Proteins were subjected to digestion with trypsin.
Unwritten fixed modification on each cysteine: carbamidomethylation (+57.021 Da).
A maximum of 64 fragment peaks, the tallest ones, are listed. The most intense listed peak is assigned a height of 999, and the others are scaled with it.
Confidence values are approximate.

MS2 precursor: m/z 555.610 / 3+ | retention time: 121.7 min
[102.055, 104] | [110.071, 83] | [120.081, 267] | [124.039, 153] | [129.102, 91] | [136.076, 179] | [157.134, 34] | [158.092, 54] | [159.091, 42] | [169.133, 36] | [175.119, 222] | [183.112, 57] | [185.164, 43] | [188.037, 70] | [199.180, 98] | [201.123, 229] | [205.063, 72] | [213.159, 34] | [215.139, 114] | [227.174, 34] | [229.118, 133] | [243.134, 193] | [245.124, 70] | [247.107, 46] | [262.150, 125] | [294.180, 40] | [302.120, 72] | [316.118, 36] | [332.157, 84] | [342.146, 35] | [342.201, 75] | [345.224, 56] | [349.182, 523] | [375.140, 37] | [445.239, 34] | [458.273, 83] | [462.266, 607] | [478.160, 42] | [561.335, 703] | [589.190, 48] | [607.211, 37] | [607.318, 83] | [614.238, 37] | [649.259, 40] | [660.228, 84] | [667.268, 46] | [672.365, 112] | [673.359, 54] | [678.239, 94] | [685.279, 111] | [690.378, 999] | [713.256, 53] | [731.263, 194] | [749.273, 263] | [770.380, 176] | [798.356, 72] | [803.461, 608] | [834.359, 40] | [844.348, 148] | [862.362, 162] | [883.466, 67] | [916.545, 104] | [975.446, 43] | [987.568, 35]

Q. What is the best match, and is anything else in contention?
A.
1. GM(+15.99)GTDEAAIIEVLSSR [firm, 99%]

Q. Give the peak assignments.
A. 690.378 -> y6, 561.335 -> y5, 803.461 -> y7, 462.266 -> y4, 349.182 -> y3, 749.273 -> b8, 201.123 -> internal LS, 175.119 -> y1, 731.263 -> b8-18, 243.134 -> internal IE, 862.362 -> b9, 844.348 -> b9-18, 229.118 -> internal EV, 262.150 -> y2, 215.139 -> internal IE-28, 672.365 -> y6-18, 685.279 -> b8-64, 916.545 -> y8, 102.055 -> imm E, 199.180 -> internal II-28, 678.239 -> b7, 660.228 -> b7-18, 332.157 -> y3-17, 342.201 -> internal IEV, 205.063 -> b2, 245.124 -> y2-17, 183.112 -> internal LS-18, 158.092 -> y1-17, 589.190 -> b6-18, 975.446 -> b10, 185.164 -> internal VL-28, 478.160 -> b5, 614.238 -> b7-64, 227.174 -> internal II, 445.239 -> y4-17, 213.159 -> internal VL

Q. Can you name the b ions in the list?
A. b2, b5, b7, b8, b9 and b10.

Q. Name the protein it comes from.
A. Annexin A13 (Anxa13, Q99JG3), residues 30 to 45.

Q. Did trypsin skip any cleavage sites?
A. No missed cleavages.

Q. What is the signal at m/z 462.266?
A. The peak at m/z 462.266 is y4: the last 4 residues (LSSR), charge 1+.